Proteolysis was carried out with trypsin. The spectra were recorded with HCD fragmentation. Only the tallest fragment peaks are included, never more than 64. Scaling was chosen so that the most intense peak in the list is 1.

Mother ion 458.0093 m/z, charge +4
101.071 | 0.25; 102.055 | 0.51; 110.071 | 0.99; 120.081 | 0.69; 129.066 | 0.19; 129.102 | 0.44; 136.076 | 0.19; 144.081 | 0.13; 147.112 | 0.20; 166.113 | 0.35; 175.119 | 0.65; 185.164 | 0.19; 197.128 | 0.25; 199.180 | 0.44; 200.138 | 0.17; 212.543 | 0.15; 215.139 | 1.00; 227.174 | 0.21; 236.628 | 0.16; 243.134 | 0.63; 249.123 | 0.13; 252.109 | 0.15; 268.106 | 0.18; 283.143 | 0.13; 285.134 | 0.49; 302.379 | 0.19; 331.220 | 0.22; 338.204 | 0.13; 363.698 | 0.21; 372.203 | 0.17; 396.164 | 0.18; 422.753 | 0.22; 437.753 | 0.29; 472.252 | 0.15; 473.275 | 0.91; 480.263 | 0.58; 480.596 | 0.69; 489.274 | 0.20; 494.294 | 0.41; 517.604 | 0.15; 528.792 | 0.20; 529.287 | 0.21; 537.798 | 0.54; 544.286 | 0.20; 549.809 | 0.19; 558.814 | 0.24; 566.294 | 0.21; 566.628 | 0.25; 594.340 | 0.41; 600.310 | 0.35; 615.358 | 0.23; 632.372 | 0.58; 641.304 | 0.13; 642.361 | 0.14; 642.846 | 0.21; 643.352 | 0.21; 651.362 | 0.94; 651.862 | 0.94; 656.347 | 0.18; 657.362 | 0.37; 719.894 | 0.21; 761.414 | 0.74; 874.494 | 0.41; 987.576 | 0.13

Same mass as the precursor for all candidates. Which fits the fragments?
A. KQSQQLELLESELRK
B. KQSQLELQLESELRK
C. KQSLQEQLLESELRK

KQSQQLELLESELRK, choice A.

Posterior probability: 99%
Annotated peaks:
- 147.112: y1
- 632.372: y5
- 761.414: y6
- 874.494: y7
- 437.753: y7^2+
- 987.576: y8
- 494.294: y8^2+
- 558.814: y9^2+
- 615.358: y10^2+
- 472.252: b4
- 236.628: b4^2+
- 600.310: b5
- 642.846: b11^2+
- 129.102: y1-18
- 200.138: y3-17^2+
- 372.203: y6-18^2+
- 549.809: y9-18^2+
- 120.081: b2-18^2+
- 101.071: immonium Q
- 102.055: immonium E
- 643.352: b11^2+ isotope